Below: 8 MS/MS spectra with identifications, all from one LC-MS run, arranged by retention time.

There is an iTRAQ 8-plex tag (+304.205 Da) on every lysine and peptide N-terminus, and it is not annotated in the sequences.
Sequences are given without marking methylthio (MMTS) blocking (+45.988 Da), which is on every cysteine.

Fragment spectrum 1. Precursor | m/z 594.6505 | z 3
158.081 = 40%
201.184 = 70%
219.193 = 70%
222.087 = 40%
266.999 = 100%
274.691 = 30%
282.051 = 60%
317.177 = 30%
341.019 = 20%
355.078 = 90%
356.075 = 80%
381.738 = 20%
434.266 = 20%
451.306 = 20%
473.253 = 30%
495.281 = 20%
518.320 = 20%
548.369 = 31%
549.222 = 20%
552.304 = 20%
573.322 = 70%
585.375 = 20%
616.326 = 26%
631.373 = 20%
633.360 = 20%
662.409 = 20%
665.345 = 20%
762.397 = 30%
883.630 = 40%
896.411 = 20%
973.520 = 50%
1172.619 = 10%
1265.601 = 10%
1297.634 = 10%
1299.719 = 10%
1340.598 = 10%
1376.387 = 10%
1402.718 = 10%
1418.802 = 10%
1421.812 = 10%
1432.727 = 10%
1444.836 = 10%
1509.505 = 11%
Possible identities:
#1 GRDEPNM(ox)NPK (0.90)
Peak assignments:
158.081 = 40% (?)
201.184 = 70% (?)
219.193 = 70% (?)
222.087 = 40% (?)
266.999 = 100% (?)
274.691 = 30% (y2^2)
282.051 = 60% (?)
317.177 = 30% (?)
341.019 = 20% (?)
355.078 = 90% (?)
356.075 = 80% (?)
381.738 = 20% (?)
434.266 = 20% (?)
451.306 = 20% (?)
473.253 = 30% (?)
495.281 = 20% (?)
518.320 = 20% (?)
548.369 = 31% (y2)
549.222 = 20% (?)
552.304 = 20% (?)
573.322 = 70% (parent-CH4SO^3)
585.375 = 20% (?)
616.326 = 26% (b3-NH3)
631.373 = 20% (?)
633.360 = 20% (b3)
662.409 = 20% (y3)
665.345 = 20% (?)
762.397 = 30% (b4)
883.630 = 40% (?)
896.411 = 20% (?)
973.520 = 50% (?)
1172.619 = 10% (?)
1265.601 = 10% (?)
1297.634 = 10% (?)
1299.719 = 10% (?)
1340.598 = 10% (?)
1376.387 = 10% (?)
1402.718 = 10% (y9-H2O)
1418.802 = 10% (?)
1421.812 = 10% (?)
1432.727 = 10% (?)
1444.836 = 10% (?)
1509.505 = 11% (?)

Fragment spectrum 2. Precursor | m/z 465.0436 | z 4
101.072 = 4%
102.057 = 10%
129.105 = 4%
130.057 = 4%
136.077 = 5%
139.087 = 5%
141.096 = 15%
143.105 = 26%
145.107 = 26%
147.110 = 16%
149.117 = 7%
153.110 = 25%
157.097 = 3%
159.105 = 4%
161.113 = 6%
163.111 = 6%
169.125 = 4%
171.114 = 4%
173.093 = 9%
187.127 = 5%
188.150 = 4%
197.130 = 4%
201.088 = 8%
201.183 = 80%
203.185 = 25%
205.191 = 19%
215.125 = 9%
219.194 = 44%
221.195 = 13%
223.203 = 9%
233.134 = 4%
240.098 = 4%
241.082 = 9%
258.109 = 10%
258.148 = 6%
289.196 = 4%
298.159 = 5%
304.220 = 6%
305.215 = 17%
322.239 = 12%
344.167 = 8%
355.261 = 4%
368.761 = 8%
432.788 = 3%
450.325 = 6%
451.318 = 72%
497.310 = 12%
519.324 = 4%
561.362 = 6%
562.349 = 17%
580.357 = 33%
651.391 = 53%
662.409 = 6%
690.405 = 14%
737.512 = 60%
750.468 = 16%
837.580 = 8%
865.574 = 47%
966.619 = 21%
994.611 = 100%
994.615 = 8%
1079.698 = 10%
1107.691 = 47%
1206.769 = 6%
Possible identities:
#1 KQEIVAEK (0.99)
Peak assignments:
101.072 = 4% (imm. Q)
102.057 = 10% (?)
129.105 = 4% (?)
130.057 = 4% (?)
136.077 = 5% (?)
139.087 = 5% (?)
141.096 = 15% (?)
143.105 = 26% (?)
145.107 = 26% (?)
147.110 = 16% (?)
149.117 = 7% (?)
153.110 = 25% (?)
157.097 = 3% (?)
159.105 = 4% (?)
161.113 = 6% (?)
163.111 = 6% (?)
169.125 = 4% (?)
171.114 = 4% (?)
173.093 = 9% (?)
187.127 = 5% (?)
188.150 = 4% (?)
197.130 = 4% (?)
201.088 = 8% (?)
201.183 = 80% (?)
203.185 = 25% (?)
205.191 = 19% (?)
215.125 = 9% (?)
219.194 = 44% (?)
221.195 = 13% (?)
223.203 = 9% (?)
233.134 = 4% (?)
240.098 = 4% (?)
241.082 = 9% (?)
258.109 = 10% (?)
258.148 = 6% (?)
289.196 = 4% (?)
298.159 = 5% (?)
304.220 = 6% (?)
305.215 = 17% (tag ion)
322.239 = 12% (?)
344.167 = 8% (?)
355.261 = 4% (?)
368.761 = 8% (?)
432.788 = 3% (?)
450.325 = 6% (?)
451.318 = 72% (y1)
497.310 = 12% (?)
519.324 = 4% (?)
561.362 = 6% (?)
562.349 = 17% (y2-H2O)
580.357 = 33% (y2)
651.391 = 53% (y3)
662.409 = 6% (?)
690.405 = 14% (?)
737.512 = 60% (b1)
750.468 = 16% (y4)
837.580 = 8% (a2)
865.574 = 47% (b2)
966.619 = 21% (a3)
994.611 = 100% (?)
994.615 = 8% (b3)
1079.698 = 10% (a4)
1107.691 = 47% (b4)
1206.769 = 6% (b5)

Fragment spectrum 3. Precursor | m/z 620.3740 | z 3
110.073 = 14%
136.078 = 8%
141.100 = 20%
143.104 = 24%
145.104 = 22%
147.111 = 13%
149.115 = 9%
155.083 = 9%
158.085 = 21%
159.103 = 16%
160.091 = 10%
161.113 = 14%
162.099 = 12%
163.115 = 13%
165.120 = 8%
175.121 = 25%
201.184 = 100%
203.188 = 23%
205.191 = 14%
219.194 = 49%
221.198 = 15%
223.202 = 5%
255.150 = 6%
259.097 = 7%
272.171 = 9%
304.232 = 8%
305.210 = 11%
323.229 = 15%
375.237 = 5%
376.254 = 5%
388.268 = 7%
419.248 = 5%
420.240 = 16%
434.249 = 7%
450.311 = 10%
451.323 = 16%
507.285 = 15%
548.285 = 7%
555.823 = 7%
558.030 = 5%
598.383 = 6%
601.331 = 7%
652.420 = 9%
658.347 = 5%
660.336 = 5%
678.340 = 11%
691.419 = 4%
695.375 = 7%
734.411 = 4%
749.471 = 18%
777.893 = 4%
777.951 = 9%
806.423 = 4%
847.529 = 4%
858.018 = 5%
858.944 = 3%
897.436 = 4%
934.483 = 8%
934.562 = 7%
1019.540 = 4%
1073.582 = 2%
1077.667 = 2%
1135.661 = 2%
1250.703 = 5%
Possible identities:
#1 DSGNKPPGLLPR (0.90)
Peak assignments:
110.073 = 14% (?)
136.078 = 8% (?)
141.100 = 20% (?)
143.104 = 24% (?)
145.104 = 22% (?)
147.111 = 13% (?)
149.115 = 9% (?)
155.083 = 9% (?)
158.085 = 21% (?)
159.103 = 16% (?)
160.091 = 10% (?)
161.113 = 14% (?)
162.099 = 12% (?)
163.115 = 13% (?)
165.120 = 8% (?)
175.121 = 25% (y1)
201.184 = 100% (?)
203.188 = 23% (?)
205.191 = 14% (?)
219.194 = 49% (?)
221.198 = 15% (?)
223.202 = 5% (?)
255.150 = 6% (y2-NH3)
259.097 = 7% (?)
272.171 = 9% (y2)
304.232 = 8% (?)
305.210 = 11% (?)
323.229 = 15% (?)
375.237 = 5% (y7^2)
376.254 = 5% (?)
388.268 = 7% (?)
419.248 = 5% (?)
420.240 = 16% (b1)
434.249 = 7% (?)
450.311 = 10% (?)
451.323 = 16% (?)
507.285 = 15% (?)
548.285 = 7% (?)
555.823 = 7% (b5^2)
558.030 = 5% (?)
598.383 = 6% (?)
601.331 = 7% (?)
652.420 = 9% (y6)
658.347 = 5% (?)
660.336 = 5% (b4-H2O)
678.340 = 11% (b4)
691.419 = 4% (?)
695.375 = 7% (?)
734.411 = 4% (?)
749.471 = 18% (y7)
777.893 = 4% (?)
777.951 = 9% (?)
806.423 = 4% (?)
847.529 = 4% (?)
858.018 = 5% (?)
858.944 = 3% (?)
897.436 = 4% (?)
934.483 = 8% (?)
934.562 = 7% (?)
1019.540 = 4% (?)
1073.582 = 2% (?)
1077.667 = 2% (?)
1135.661 = 2% (?)
1250.703 = 5% (?)

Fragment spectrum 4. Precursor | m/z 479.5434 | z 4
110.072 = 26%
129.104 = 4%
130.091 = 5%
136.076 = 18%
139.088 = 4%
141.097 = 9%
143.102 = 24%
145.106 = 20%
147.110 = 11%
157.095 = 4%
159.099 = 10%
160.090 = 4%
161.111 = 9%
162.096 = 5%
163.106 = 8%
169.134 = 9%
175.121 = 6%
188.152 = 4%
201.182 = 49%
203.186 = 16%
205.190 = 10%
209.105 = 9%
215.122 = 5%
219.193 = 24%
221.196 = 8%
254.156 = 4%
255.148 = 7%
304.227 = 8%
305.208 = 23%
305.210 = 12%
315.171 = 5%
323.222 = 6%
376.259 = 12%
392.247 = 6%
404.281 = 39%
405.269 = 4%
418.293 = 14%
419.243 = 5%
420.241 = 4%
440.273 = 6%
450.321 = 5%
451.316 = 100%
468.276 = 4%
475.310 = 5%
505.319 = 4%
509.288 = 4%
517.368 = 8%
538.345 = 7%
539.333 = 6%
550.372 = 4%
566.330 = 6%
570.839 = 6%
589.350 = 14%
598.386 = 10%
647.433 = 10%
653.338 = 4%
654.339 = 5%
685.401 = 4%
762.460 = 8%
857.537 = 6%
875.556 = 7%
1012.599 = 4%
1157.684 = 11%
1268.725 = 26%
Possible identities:
#1 VLSGTIHAGQPVK (0.99)
Peak assignments:
110.072 = 26% (imm. H)
129.104 = 4% (?)
130.091 = 5% (?)
136.076 = 18% (?)
139.088 = 4% (?)
141.097 = 9% (?)
143.102 = 24% (?)
145.106 = 20% (?)
147.110 = 11% (?)
157.095 = 4% (?)
159.099 = 10% (?)
160.090 = 4% (?)
161.111 = 9% (?)
162.096 = 5% (?)
163.106 = 8% (?)
169.134 = 9% (?)
175.121 = 6% (?)
188.152 = 4% (?)
201.182 = 49% (?)
203.186 = 16% (?)
205.190 = 10% (?)
209.105 = 9% (?)
215.122 = 5% (?)
219.193 = 24% (?)
221.196 = 8% (?)
254.156 = 4% (?)
255.148 = 7% (?)
304.227 = 8% (?)
305.208 = 23% (?)
305.210 = 12% (tag ion)
315.171 = 5% (?)
323.222 = 6% (?)
376.259 = 12% (?)
392.247 = 6% (?)
404.281 = 39% (b1)
405.269 = 4% (?)
418.293 = 14% (?)
419.243 = 5% (?)
420.241 = 4% (?)
440.273 = 6% (?)
450.321 = 5% (?)
451.316 = 100% (y1)
468.276 = 4% (?)
475.310 = 5% (?)
505.319 = 4% (?)
509.288 = 4% (?)
517.368 = 8% (b2)
538.345 = 7% (?)
539.333 = 6% (?)
550.372 = 4% (?)
566.330 = 6% (?)
570.839 = 6% (b9^2)
589.350 = 14% (?)
598.386 = 10% (?)
647.433 = 10% (y3)
653.338 = 4% (?)
654.339 = 5% (?)
685.401 = 4% (?)
762.460 = 8% (b5)
857.537 = 6% (b6-H2O)
875.556 = 7% (b6)
1012.599 = 4% (b7)
1157.684 = 11% (?)
1268.725 = 26% (b10)

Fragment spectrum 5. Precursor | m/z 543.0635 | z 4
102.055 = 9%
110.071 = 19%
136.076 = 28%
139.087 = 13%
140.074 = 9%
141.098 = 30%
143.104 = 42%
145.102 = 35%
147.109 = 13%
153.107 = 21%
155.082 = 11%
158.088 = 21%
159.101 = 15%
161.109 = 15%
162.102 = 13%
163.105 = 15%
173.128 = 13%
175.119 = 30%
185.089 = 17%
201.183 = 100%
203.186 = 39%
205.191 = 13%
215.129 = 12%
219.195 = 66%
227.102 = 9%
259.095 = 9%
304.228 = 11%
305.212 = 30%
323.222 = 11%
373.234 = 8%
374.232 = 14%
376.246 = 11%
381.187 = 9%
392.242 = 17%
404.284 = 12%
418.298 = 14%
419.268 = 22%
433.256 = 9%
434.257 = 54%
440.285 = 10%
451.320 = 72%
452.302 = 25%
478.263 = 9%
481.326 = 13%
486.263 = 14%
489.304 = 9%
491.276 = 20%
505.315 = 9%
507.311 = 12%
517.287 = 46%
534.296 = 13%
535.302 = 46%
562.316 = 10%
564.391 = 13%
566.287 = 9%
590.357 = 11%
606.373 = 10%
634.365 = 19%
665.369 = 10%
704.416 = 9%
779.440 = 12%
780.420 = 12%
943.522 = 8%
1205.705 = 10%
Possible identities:
#1 ETVQTTEDQILKR (0.99)
Peak assignments:
102.055 = 9% (imm. E)
110.071 = 19% (?)
136.076 = 28% (?)
139.087 = 13% (?)
140.074 = 9% (?)
141.098 = 30% (?)
143.104 = 42% (?)
145.102 = 35% (?)
147.109 = 13% (?)
153.107 = 21% (?)
155.082 = 11% (?)
158.088 = 21% (?)
159.101 = 15% (?)
161.109 = 15% (?)
162.102 = 13% (?)
163.105 = 15% (?)
173.128 = 13% (?)
175.119 = 30% (y1)
185.089 = 17% (?)
201.183 = 100% (?)
203.186 = 39% (?)
205.191 = 13% (?)
215.129 = 12% (?)
219.195 = 66% (?)
227.102 = 9% (?)
259.095 = 9% (?)
304.228 = 11% (?)
305.212 = 30% (tag ion)
323.222 = 11% (?)
373.234 = 8% (?)
374.232 = 14% (?)
376.246 = 11% (?)
381.187 = 9% (?)
392.242 = 17% (?)
404.284 = 12% (?)
418.298 = 14% (?)
419.268 = 22% (?)
433.256 = 9% (?)
434.257 = 54% (b1)
440.285 = 10% (?)
451.320 = 72% (?)
452.302 = 25% (?)
478.263 = 9% (?)
481.326 = 13% (y5^2)
486.263 = 14% (?)
489.304 = 9% (?)
491.276 = 20% (?)
505.315 = 9% (?)
507.311 = 12% (a2)
517.287 = 46% (b2-H2O)
534.296 = 13% (?)
535.302 = 46% (b2)
562.316 = 10% (?)
564.391 = 13% (?)
566.287 = 9% (?)
590.357 = 11% (?)
606.373 = 10% (a3)
634.365 = 19% (b3)
665.369 = 10% (?)
704.416 = 9% (y9^2)
779.440 = 12% (?)
780.420 = 12% (?)
943.522 = 8% (?)
1205.705 = 10% (y7)

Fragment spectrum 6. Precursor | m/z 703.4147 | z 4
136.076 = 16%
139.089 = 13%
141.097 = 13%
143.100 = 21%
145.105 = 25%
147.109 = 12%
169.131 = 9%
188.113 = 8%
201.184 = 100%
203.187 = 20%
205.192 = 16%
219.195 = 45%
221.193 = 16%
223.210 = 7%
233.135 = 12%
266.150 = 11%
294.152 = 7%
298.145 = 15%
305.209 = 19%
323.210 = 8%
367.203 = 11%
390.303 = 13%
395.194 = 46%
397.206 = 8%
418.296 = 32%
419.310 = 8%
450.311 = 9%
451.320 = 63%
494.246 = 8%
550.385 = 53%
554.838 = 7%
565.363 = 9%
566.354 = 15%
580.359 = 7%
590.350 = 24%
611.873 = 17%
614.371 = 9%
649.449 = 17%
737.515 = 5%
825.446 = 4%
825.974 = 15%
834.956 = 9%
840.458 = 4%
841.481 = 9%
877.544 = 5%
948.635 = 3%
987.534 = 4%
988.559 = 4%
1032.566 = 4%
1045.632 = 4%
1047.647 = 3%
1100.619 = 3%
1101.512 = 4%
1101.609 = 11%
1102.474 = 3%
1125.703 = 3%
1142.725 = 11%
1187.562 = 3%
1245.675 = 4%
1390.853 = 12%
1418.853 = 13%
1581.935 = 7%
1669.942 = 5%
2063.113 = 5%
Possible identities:
#1 KLEEGGPVYSPPAEVVVK (0.99)
Peak assignments:
136.076 = 16% (imm. Y)
139.089 = 13% (?)
141.097 = 13% (?)
143.100 = 21% (?)
145.105 = 25% (?)
147.109 = 12% (?)
169.131 = 9% (?)
188.113 = 8% (?)
201.184 = 100% (?)
203.187 = 20% (?)
205.192 = 16% (?)
219.195 = 45% (?)
221.193 = 16% (?)
223.210 = 7% (?)
233.135 = 12% (?)
266.150 = 11% (int PPA)
294.152 = 7% (?)
298.145 = 15% (?)
305.209 = 19% (?)
323.210 = 8% (?)
367.203 = 11% (?)
390.303 = 13% (?)
395.194 = 46% (int PPAE)
397.206 = 8% (int PAEV)
418.296 = 32% (?)
419.310 = 8% (?)
450.311 = 9% (?)
451.320 = 63% (y1)
494.246 = 8% (?)
550.385 = 53% (y2)
554.838 = 7% (b4^2)
565.363 = 9% (?)
566.354 = 15% (?)
580.359 = 7% (?)
590.350 = 24% (?)
611.873 = 17% (b6^2)
614.371 = 9% (?)
649.449 = 17% (y3)
737.515 = 5% (b1)
825.446 = 4% (?)
825.974 = 15% (b10-H2O^2)
834.956 = 9% (?)
840.458 = 4% (?)
841.481 = 9% (?)
877.544 = 5% (?)
948.635 = 3% (?)
987.534 = 4% (?)
988.559 = 4% (?)
1032.566 = 4% (?)
1045.632 = 4% (?)
1047.647 = 3% (?)
1100.619 = 3% (?)
1101.512 = 4% (?)
1101.609 = 11% (?)
1102.474 = 3% (?)
1125.703 = 3% (y8-NH3)
1142.725 = 11% (y8)
1187.562 = 3% (?)
1245.675 = 4% (?)
1390.853 = 12% (a8)
1418.853 = 13% (b8)
1581.935 = 7% (b9)
1669.942 = 5% (?)
2063.113 = 5% (b14)

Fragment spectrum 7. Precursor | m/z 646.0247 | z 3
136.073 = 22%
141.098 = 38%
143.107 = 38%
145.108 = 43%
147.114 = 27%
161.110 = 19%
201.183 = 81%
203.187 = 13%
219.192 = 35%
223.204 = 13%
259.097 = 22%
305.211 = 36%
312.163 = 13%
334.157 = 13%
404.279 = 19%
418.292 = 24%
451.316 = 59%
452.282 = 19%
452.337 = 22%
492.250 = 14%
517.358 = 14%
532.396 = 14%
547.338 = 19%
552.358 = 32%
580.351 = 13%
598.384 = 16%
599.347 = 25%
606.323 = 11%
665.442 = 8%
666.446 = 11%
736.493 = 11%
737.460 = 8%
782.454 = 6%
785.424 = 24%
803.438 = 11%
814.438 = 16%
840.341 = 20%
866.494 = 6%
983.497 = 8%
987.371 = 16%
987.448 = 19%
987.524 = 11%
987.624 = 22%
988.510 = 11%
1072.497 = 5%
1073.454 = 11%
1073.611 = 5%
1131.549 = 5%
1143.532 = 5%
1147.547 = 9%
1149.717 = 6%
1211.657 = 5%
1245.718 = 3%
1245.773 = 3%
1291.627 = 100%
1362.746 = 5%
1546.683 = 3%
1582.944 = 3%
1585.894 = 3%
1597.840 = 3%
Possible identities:
#1 FFADDTQAALTK (0.99)
Peak assignments:
136.073 = 22% (?)
141.098 = 38% (?)
143.107 = 38% (?)
145.108 = 43% (?)
147.114 = 27% (?)
161.110 = 19% (?)
201.183 = 81% (?)
203.187 = 13% (?)
219.192 = 35% (?)
223.204 = 13% (?)
259.097 = 22% (?)
305.211 = 36% (tag ion)
312.163 = 13% (?)
334.157 = 13% (?)
404.279 = 19% (?)
418.292 = 24% (?)
451.316 = 59% (y1)
452.282 = 19% (b1)
452.337 = 22% (?)
492.250 = 14% (?)
517.358 = 14% (?)
532.396 = 14% (?)
547.338 = 19% (?)
552.358 = 32% (y2)
580.351 = 13% (?)
598.384 = 16% (?)
599.347 = 25% (b2)
606.323 = 11% (?)
665.442 = 8% (y3)
666.446 = 11% (?)
736.493 = 11% (y4)
737.460 = 8% (?)
782.454 = 6% (?)
785.424 = 24% (b4)
803.438 = 11% (?)
814.438 = 16% (?)
840.341 = 20% (?)
866.494 = 6% (?)
983.497 = 8% (?)
987.371 = 16% (?)
987.448 = 19% (?)
987.524 = 11% (?)
987.624 = 22% (?)
988.510 = 11% (?)
1072.497 = 5% (?)
1073.454 = 11% (?)
1073.611 = 5% (?)
1131.549 = 5% (?)
1143.532 = 5% (?)
1147.547 = 9% (?)
1149.717 = 6% (?)
1211.657 = 5% (?)
1245.718 = 3% (?)
1245.773 = 3% (?)
1291.627 = 100% (?)
1362.746 = 5% (?)
1546.683 = 3% (?)
1582.944 = 3% (?)
1585.894 = 3% (?)
1597.840 = 3% (?)

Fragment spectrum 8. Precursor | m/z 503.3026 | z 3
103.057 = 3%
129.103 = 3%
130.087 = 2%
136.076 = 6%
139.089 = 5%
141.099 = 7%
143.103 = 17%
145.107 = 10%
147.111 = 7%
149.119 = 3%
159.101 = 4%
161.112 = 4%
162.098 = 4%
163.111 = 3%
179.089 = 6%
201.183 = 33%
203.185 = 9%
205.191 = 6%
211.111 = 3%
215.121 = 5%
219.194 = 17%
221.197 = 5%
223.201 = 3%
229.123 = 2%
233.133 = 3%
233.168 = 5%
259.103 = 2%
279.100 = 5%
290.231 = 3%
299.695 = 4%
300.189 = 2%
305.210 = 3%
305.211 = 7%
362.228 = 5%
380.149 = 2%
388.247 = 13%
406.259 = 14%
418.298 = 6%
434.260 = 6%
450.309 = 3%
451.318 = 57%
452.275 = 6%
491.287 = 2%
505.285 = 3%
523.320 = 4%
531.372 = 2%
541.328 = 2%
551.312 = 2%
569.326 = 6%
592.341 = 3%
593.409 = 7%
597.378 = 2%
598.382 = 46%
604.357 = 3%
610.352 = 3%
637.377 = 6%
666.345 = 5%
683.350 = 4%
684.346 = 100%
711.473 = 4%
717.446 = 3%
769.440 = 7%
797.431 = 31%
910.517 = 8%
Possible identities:
#1 TYDLLFK (0.99)
Peak assignments:
103.057 = 3% (?)
129.103 = 3% (?)
130.087 = 2% (?)
136.076 = 6% (imm. Y)
139.089 = 5% (?)
141.099 = 7% (?)
143.103 = 17% (?)
145.107 = 10% (?)
147.111 = 7% (?)
149.119 = 3% (?)
159.101 = 4% (?)
161.112 = 4% (?)
162.098 = 4% (?)
163.111 = 3% (?)
179.089 = 6% (?)
201.183 = 33% (?)
203.185 = 9% (?)
205.191 = 6% (?)
211.111 = 3% (?)
215.121 = 5% (?)
219.194 = 17% (?)
221.197 = 5% (?)
223.201 = 3% (?)
229.123 = 2% (?)
233.133 = 3% (?)
233.168 = 5% (?)
259.103 = 2% (?)
279.100 = 5% (?)
290.231 = 3% (?)
299.695 = 4% (y2^2)
300.189 = 2% (?)
305.210 = 3% (?)
305.211 = 7% (tag ion)
362.228 = 5% (?)
380.149 = 2% (?)
388.247 = 13% (?)
406.259 = 14% (b1)
418.298 = 6% (?)
434.260 = 6% (?)
450.309 = 3% (?)
451.318 = 57% (y1)
452.275 = 6% (?)
491.287 = 2% (?)
505.285 = 3% (?)
523.320 = 4% (?)
531.372 = 2% (?)
541.328 = 2% (a2)
551.312 = 2% (b2-H2O)
569.326 = 6% (b2)
592.341 = 3% (?)
593.409 = 7% (?)
597.378 = 2% (?)
598.382 = 46% (y2)
604.357 = 3% (?)
610.352 = 3% (?)
637.377 = 6% (?)
666.345 = 5% (b3-H2O)
683.350 = 4% (?)
684.346 = 100% (b3)
711.473 = 4% (y3)
717.446 = 3% (?)
769.440 = 7% (a4)
797.431 = 31% (b4)
910.517 = 8% (b5)

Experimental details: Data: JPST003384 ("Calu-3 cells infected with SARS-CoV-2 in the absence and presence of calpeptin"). Source organism: Homo sapiens. The digesting enzyme was trypsin. Spectra were acquired on TripleTOF 5600.